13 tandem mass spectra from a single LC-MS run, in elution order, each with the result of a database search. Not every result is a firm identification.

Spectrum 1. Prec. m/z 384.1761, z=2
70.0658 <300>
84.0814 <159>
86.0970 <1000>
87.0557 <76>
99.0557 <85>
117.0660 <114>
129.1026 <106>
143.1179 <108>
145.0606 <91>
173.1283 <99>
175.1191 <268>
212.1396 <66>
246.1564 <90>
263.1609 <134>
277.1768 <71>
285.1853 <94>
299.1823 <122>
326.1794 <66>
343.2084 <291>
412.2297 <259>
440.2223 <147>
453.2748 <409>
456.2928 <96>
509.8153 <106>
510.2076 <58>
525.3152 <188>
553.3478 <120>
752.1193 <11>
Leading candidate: unidentified

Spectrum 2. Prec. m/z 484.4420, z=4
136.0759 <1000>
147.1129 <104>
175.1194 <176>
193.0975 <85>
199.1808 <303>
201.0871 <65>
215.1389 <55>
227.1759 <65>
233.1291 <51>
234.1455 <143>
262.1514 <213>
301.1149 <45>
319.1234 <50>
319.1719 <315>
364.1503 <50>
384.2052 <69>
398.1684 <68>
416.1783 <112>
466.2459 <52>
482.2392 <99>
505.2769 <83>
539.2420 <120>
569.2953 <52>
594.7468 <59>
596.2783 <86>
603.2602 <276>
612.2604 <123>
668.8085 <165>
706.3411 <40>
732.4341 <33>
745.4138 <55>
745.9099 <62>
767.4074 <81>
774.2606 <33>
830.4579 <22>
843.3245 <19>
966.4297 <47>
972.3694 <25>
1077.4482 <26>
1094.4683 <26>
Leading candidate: EHQDGEEFEGPEGSCER, very low
Ions assigned: 175.1194 [y1], 972.3694 [b8]

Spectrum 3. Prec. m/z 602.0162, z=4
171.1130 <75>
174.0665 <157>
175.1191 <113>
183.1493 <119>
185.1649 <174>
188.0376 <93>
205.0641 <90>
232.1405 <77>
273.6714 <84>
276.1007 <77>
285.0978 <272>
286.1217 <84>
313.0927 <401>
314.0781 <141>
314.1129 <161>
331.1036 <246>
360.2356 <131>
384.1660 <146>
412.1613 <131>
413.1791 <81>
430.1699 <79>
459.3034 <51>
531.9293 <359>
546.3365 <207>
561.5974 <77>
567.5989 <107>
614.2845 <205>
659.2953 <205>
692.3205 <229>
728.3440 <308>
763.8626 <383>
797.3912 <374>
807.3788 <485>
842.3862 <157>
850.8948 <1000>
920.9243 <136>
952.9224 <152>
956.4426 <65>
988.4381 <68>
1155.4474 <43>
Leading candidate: unknown

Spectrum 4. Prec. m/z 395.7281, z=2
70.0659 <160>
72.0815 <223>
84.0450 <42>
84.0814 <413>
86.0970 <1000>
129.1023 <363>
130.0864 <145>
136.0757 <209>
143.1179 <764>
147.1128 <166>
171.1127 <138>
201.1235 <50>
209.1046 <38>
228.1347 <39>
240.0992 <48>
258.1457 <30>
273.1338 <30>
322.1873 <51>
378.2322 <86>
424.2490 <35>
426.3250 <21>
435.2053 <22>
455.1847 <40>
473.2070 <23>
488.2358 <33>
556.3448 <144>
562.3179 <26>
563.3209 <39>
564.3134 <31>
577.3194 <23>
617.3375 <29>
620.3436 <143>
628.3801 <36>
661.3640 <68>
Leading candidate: unassigned

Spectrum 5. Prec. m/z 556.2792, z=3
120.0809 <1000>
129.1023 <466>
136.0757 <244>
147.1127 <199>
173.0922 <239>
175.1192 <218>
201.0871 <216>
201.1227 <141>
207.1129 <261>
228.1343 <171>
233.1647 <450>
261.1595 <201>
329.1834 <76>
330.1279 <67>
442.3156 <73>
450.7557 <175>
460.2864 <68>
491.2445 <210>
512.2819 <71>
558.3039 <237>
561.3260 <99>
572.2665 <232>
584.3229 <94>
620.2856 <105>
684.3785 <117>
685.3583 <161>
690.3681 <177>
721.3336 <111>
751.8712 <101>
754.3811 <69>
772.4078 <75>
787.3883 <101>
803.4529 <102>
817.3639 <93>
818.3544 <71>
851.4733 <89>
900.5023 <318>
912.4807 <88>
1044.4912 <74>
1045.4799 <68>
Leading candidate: no reliable match

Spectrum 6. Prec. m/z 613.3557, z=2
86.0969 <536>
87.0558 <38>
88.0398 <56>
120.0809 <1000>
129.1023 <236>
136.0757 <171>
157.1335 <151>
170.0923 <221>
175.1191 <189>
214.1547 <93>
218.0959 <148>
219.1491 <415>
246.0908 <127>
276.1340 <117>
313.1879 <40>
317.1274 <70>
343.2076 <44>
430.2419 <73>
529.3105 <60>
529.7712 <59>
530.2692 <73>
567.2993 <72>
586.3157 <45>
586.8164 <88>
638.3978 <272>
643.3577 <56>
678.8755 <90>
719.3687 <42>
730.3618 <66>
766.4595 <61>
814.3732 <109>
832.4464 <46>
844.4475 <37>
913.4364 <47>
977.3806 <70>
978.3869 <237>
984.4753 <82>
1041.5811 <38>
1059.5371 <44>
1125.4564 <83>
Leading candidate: AIFQQPPLGVR, low
Ions assigned: 120.0809 [imm(F)], 86.0969 [imm(L/I)], 638.3978 [y6], 175.1191 [y1], 157.1335 [a2], 276.1340 [internal FQ], 766.4595 [y7], 1041.5811 [y9]
Apparently also in the isolation window: QLAVYEEFAR [z=2] - 313.1879 [b3], 814.3732 [y6], 913.4364 [y7], 984.4753 [y8]

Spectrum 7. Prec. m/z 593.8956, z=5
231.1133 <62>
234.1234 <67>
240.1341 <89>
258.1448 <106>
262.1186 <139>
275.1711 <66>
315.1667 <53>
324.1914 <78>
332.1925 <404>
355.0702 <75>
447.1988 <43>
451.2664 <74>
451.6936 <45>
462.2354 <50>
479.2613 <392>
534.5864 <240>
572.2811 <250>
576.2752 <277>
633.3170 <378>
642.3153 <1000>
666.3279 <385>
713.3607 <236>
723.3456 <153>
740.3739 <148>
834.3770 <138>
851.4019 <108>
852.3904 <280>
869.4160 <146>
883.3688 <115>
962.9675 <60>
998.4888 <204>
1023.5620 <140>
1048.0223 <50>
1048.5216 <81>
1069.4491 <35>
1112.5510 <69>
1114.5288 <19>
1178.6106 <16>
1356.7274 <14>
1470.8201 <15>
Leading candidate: no confident match

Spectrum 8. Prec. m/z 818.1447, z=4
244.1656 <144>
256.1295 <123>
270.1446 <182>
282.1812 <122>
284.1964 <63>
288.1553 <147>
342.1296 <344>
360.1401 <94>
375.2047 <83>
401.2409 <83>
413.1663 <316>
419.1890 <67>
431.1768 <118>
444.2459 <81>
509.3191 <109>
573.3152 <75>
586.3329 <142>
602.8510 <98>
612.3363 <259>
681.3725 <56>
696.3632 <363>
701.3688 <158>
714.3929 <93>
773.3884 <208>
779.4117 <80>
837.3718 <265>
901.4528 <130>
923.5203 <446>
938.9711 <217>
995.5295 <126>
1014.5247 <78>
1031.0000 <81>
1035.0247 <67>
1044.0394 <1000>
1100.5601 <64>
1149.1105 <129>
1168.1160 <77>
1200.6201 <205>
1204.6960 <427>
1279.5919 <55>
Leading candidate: not identified

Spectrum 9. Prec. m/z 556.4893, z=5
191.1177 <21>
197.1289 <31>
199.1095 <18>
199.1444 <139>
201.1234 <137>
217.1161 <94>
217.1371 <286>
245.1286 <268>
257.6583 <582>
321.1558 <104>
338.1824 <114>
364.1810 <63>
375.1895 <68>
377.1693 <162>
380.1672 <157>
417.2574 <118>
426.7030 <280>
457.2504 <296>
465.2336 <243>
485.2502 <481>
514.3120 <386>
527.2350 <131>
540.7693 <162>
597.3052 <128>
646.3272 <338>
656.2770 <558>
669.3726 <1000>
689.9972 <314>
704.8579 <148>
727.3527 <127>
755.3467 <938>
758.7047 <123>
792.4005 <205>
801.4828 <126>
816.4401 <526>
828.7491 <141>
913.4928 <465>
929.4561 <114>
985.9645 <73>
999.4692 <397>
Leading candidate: no reliable match
Several fragments fit a peptide of similar m/z: NQHFEVPFIAFYR [z=3] - 338.1824 [y2], 380.1672 [b3], 485.2502 [y3], 527.2350 [b4], 656.2770 [b5], 669.3726 [y5], 755.3467 [b6], 816.4401 [y6], 913.4928 [y7], 999.4692 [b8]

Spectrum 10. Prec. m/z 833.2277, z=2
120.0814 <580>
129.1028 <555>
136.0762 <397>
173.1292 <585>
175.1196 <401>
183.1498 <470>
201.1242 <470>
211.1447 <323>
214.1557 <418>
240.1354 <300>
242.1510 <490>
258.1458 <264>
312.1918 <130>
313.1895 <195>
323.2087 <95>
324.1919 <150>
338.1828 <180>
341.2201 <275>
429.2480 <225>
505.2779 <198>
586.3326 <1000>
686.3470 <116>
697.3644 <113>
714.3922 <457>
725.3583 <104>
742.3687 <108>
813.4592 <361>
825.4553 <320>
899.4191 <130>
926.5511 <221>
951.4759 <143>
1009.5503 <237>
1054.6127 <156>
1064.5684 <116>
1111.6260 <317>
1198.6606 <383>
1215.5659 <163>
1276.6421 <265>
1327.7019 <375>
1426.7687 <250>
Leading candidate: no confident match

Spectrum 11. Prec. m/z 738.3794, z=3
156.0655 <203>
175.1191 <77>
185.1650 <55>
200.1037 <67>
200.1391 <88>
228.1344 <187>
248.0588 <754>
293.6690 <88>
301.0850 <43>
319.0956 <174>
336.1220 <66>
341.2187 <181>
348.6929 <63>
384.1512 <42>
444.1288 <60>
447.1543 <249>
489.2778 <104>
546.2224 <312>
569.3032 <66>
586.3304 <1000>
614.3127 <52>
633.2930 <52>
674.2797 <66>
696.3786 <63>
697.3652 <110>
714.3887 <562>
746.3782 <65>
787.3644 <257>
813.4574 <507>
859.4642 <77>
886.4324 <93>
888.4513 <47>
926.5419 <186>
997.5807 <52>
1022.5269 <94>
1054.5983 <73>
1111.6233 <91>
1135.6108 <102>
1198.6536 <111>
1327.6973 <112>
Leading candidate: unassigned

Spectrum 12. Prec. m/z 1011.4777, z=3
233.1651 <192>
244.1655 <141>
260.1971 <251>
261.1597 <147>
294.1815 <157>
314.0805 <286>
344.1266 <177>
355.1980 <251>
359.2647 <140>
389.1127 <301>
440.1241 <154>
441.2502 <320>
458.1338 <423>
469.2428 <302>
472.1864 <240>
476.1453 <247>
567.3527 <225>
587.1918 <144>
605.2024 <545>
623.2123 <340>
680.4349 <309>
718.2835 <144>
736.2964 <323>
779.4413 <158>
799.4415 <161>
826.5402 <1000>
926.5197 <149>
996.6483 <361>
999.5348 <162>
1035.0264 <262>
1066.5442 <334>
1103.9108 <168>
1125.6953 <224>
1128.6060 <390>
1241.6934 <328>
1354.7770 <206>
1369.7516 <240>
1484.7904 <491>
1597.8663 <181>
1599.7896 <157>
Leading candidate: none found

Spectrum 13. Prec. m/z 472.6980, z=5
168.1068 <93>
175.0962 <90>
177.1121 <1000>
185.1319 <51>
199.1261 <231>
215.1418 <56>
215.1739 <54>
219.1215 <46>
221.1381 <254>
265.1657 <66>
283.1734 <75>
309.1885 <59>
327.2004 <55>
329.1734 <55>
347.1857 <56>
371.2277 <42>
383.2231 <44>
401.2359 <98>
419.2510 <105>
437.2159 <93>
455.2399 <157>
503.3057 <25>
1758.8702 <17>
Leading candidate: none found

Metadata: Sample species: Mus musculus. The sample: material: nuclear extract; extract: GFP-trap immunoprecipitate. The digest was prepared with trypsin. Fragmentation: HCD; instrument: Q Exactive HF-X.